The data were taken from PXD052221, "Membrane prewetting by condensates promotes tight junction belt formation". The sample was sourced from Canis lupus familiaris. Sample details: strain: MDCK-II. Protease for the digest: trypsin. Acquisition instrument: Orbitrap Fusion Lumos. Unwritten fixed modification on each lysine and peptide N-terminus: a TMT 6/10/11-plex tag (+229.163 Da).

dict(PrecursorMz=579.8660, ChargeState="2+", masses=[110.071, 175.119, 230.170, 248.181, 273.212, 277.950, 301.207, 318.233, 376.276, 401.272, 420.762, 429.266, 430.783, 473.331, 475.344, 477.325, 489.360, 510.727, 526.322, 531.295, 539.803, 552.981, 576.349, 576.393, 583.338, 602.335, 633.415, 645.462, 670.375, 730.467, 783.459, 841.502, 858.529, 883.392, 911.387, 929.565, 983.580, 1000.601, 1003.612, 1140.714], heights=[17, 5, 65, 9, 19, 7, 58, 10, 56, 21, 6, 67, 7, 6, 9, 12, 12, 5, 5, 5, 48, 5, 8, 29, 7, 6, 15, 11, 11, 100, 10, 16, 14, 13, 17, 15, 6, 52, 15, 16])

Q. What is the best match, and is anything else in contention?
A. AQPGSLK - 99%

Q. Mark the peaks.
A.
- whole tag, 230.170
- a1, 273.212
- b1, 301.207
- y1, 376.276
- a2, 401.272
- y6-H2O++, 420.762
- b2, 429.266
- y2, 489.360
- b3, 526.322
- y3, 576.393
- b4, 583.338
- y4, 633.415
- b5, 670.375
- y5, 730.467
- b6, 783.459
- y6-NH3, 841.502
- y6, 858.529

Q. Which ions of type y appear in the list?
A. y1, y2, y3, y4, y5 and y6.

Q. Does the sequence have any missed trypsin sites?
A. No.

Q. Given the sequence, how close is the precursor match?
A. Taking 579.8660 as the calculated m/z, the error equals 0.0 ppm.